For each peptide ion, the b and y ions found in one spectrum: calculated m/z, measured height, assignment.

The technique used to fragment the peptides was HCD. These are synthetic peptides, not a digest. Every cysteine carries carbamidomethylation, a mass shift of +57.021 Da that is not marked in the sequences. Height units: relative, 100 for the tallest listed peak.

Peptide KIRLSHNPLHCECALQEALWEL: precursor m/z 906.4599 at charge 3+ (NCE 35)
132.102 ... 15 y1 | 242.186 ... 4 b2 | 261.145 ... 4 y2
398.287 ... 4 b3 | 425.256 ... 15 b7^2+ | 447.224 ... 8 y3
473.783 ... 6 b8^2+ | 511.371 ... 4 b4 | 530.325 ... 6 b9^2+
598.404 ... 4 b5 | 598.854 ... 15 b10^2+ | 678.870 ... 8 b11^2+
735.462 ... 16 b6 | 743.391 ... 19 b12^2+ | 823.406 ... 25 b13^2+
849.505 ... 46 b7 | 858.925 ... 95 b14^2+ | 888.446 ... 5 y7
915.467 ... 100 b15^2+ | 946.558 ... 4 b8 | 979.496 ... 44 b16^2+
1044.017 ... 42 b17^2+ | 1059.642 ... 17 b9 | 1079.536 ... 66 b18^2+
1136.078 ... 26 b19^2+ | 1196.701 ... 14 b10 | 1229.118 ... 5 b20^2+

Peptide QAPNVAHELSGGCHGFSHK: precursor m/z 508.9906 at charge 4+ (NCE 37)
147.113 ... 80 y1 | 200.103 ... 27 b2 | 284.172 ... 32 y2
356.680 ... 27 y6^2+ | 371.204 ... 32 y3 | 484.886 ... 27 y13^3+
493.717 ... 17 y9^2+ | 518.272 ... 12 y4 | 537.233 ... 56 y10^2+
575.294 ... 100 y5 | 593.775 ... 30 y11^2+ | 611.953 ... 9 y17^3+
658.296 ... 38 y12^2+ | 712.353 ... 59 y6 | 726.826 ... 59 y13^2+
762.344 ... 29 y14^2+ | 929.405 ... 11 y8 | 986.426 ... 35 y9
1073.458 ... 58 y10 | 1186.542 ... 30 y11 | 1315.585 ... 30 y12

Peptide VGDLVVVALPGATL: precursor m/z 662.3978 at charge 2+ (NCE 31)
132.102 ... 10 y1 | 233.150 ... 31 y2 | 272.124 ... 17 b3
304.187 ... 2 y3 | 385.208 ... 26 b4 | 458.261 ... 100 y5
484.277 ... 33 b5 | 571.345 ... 20 y6 | 583.345 ... 20 b6
642.382 ... 2 y7 | 682.413 ... 6 b7 | 741.451 ... 2 y8
753.451 ... 12 b8 | 866.535 ... 9 b9 | 1020.609 ... 2 b11

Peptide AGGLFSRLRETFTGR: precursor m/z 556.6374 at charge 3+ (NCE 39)
129.066 ... 92 b2 | 175.119 ... 100 y1 | 186.087 ... 96 b3
232.140 ... 25 y2 | 299.171 ... 25 b4 | 333.188 ... 29 y3
433.728 ... 12 y7^2+ | 446.240 ... 8 b5 | 479.783 ... 33 b9^2+
480.257 ... 38 y4 | 490.270 ... 42 y8^2+ | 544.304 ... 21 b10^2+
568.320 ... 4 y9^2+ | 581.304 ... 88 y5 | 594.828 ... 29 b11^2+
611.836 ... 12 y10^2+ | 668.362 ... 50 b12^2+ | 685.370 ... 25 y11^2+
689.373 ... 12 b7 | 710.347 ... 58 y6 | 718.886 ... 8 b13^2+
747.397 ... 33 b14^2+ | 770.423 ... 12 y13^2+ | 798.934 ... 17 y14^2+

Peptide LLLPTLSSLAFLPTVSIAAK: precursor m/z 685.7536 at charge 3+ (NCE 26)
227.175 ... 30 b2 | 340.259 ... 9 b3 | 393.740 ... 40 y8^2+
450.282 ... 7 y9^2+ | 489.303 ... 4 y5 | 588.372 ... 4 y6
689.419 ... 7 y7 | 786.472 ... 100 y8 | 858.501 ... 19 y17^2+
899.556 ... 4 y9 | 915.043 ... 3 y18^2+ | 1009.629 ... 10 b10
1046.625 ... 7 y10 | 1117.662 ... 3 y11 | 1156.698 ... 17 b11
1269.782 ... 5 b12

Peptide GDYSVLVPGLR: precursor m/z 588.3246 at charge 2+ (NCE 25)
173.056 ... 1 b2 | 175.119 ... 2 y1 | 336.119 ... 7 b3
345.224 ... 1 y3 | 423.151 ... 9 b4 | 442.277 ... 71 y4
502.300 ... 2 y9^2+ | 522.219 ... 9 b5 | 541.346 ... 44 y5
635.304 ... 11 b6 | 654.430 ... 100 y6 | 734.372 ... 6 b7
753.498 ... 23 y7 | 840.530 ... 21 y8 | 1003.594 ... 1 y9

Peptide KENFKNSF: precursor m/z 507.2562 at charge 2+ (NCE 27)
166.086 ... 42 y1 | 253.118 ... 87 y2 | 258.145 ... 15 b2
324.179 ... 3 b5^2+ | 367.161 ... 21 y3 | 372.188 ... 26 b3
381.201 ... 18 b6^2+ | 424.717 ... 100 b7^2+ | 495.256 ... 47 y4
519.256 ... 39 b4 | 642.325 ... 26 y5 | 647.351 ... 66 b5
756.367 ... 71 y6 | 761.394 ... 21 b6 | 848.426 ... 13 b7
885.410 ... 84 y7

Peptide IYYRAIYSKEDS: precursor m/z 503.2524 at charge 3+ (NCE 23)
277.155 ... 11 b2 | 334.182 ... 2 b5^2+ | 364.659 ... 4 y6^2+
390.724 ... 3 b6^2+ | 478.214 ... 1 y4 | 534.770 ... 2 y9^2+
565.246 ... 5 y5 | 616.301 ... 100 y10^2+ | 667.356 ... 5 b5
697.833 ... 78 y11^2+ | 701.854 ... 1 b11^2+ | 728.310 ... 11 y6
780.440 ... 3 b6

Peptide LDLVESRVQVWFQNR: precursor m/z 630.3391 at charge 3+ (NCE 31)
175.119 ... 9 y1 | 229.118 ... 25 b2 | 342.202 ... 20 b3
417.220 ... 4 y3 | 441.271 ... 2 b4 | 564.289 ... 16 y4
616.836 ... 4 y9^2+ | 660.352 ... 35 y10^2+ | 724.873 ... 100 y11^2+
750.368 ... 15 y5 | 774.408 ... 73 y12^2+ | 830.950 ... 71 y13^2+
849.437 ... 7 y6 | 888.463 ... 47 y14^2+ | 912.515 ... 2 b8
977.495 ... 4 y7 | 1040.573 ... 2 b9 | 1139.642 ... 4 b10